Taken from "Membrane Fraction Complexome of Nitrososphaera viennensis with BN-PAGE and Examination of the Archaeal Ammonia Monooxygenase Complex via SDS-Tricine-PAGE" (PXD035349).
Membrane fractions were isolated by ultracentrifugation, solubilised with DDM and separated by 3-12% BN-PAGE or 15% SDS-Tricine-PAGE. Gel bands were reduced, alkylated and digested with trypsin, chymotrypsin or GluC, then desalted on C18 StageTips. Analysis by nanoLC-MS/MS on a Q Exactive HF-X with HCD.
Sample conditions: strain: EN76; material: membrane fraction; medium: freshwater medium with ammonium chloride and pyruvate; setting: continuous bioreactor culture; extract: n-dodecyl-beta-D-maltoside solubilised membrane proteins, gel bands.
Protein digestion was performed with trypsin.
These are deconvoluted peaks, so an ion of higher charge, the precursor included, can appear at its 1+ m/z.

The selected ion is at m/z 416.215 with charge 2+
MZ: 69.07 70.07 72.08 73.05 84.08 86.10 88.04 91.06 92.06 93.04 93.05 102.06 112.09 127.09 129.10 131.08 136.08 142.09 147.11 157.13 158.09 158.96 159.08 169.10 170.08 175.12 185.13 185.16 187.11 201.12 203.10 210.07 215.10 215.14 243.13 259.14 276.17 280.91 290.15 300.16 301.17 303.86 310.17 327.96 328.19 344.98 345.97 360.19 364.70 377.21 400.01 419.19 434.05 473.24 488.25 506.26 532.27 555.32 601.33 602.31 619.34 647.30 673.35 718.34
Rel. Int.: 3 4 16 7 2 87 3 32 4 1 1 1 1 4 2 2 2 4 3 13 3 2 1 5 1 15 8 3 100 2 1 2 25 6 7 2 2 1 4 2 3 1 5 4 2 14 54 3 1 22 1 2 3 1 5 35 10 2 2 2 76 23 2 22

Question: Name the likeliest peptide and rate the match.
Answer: {"IADLEDR": "99%"}

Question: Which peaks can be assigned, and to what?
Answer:
- imm(L/I), 86.10
- y5, 647.30
- y6, 718.34
- y1, 175.12
- a2, 157.13
- y4, 532.27
- b2, 185.13
- y2, 290.15
- imm(D), 88.04
- y1-NH3, 158.09
- y3, 419.19
- b3, 300.16
- imm(R-NH3), 112.09
- imm(E), 102.06

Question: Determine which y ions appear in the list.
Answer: y1, y2, y3, y4, y5 and y6.

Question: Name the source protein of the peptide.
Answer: A-type ATP synthase subunit I (atpI, A0A060HN12), residues 105 to 111.